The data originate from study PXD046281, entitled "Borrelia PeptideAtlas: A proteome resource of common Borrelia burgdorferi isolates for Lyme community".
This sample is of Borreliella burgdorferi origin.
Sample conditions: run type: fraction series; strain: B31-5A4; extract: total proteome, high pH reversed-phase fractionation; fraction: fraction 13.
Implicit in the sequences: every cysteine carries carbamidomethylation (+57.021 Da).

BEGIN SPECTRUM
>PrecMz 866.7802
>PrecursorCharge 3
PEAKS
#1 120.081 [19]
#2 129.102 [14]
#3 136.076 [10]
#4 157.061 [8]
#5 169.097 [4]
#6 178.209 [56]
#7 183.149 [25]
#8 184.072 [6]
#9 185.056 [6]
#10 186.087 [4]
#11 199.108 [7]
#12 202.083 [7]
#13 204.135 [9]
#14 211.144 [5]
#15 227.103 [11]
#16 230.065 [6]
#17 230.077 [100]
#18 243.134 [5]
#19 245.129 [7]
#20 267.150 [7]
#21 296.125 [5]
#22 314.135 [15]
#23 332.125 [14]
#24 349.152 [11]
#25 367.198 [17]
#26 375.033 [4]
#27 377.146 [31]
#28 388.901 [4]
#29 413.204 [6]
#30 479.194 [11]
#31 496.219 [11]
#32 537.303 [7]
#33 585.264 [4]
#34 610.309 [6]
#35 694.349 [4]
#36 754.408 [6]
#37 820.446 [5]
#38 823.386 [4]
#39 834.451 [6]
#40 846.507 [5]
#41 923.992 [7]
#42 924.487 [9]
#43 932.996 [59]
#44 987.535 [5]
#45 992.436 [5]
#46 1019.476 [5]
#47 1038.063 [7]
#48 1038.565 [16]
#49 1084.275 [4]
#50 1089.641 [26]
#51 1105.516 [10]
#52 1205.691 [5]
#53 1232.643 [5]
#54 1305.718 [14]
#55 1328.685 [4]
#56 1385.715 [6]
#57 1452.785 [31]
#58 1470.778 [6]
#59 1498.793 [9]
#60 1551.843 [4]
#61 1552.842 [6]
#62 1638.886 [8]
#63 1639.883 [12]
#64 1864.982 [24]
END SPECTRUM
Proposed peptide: NN[Deamidated]FFPIPESVFTDSRPLVGIYGK - favoured; else N[Deamidated]NFFPIPESVFTDSRPLVGIYGK - outside chance
Same sequence; the site is what is uncertain.
Fragment ions (first sequence):
immonium F	120.081
y1-H2O	129.102
immonium Y	136.076
int. PI-CO	183.149
int. PE-CO	199.108
a2	202.083
y2	204.135
int. PI	211.144
int. PE	227.103
b2	230.077
int. FP	245.129
int. PES-H2O	296.125
int. PES	314.135
a3	349.152
y3	367.198
b3	377.146
int. PESV	413.204
y5	537.303
y8	846.507
y17-H2O++	923.992
y17-NH3++	924.487
y17++	932.996
y19++	1038.063
y19++ isotope	1038.565
y10	1089.641
y12	1305.718
y13	1452.785
y14	1551.843
y14 isotope	1552.842
y15	1638.886
y15 isotope	1639.883
y17	1864.982